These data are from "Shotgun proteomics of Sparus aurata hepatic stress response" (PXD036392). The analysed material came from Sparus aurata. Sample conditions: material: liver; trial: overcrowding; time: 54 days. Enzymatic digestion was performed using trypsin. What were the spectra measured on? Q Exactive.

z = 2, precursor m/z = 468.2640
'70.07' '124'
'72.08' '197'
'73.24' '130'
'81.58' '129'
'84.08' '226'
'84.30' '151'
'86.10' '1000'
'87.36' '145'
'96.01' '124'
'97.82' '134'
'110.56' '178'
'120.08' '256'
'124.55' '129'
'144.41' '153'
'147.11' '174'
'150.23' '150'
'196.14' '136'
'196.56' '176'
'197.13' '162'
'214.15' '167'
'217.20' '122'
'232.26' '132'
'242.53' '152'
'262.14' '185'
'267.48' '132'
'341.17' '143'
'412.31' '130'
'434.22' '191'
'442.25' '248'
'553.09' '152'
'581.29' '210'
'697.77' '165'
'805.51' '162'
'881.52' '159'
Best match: QLLFTADK
Certainty: confident, 98%
Modifications: none
Molecular formula: C43H70N10O13
Cleavages seen: 4 of 7
Protein: Fructose-bisphosphate aldolase (ALDOA, A0A671VEZ0)
Location: 61-68
Species: Sparus aurata
Observed mass: 934.513 Da
Stretches of unproven order: Q1-L3, T5-A6
Marked peaks: 86.10 = Imm-L/I, 120.08 = Imm-F, 84.08 = Imm-K-17, 581.29 = y(5), 434.22 = y(4), 262.14 = y(2), 147.11 = y(1), 214.15 = a(2)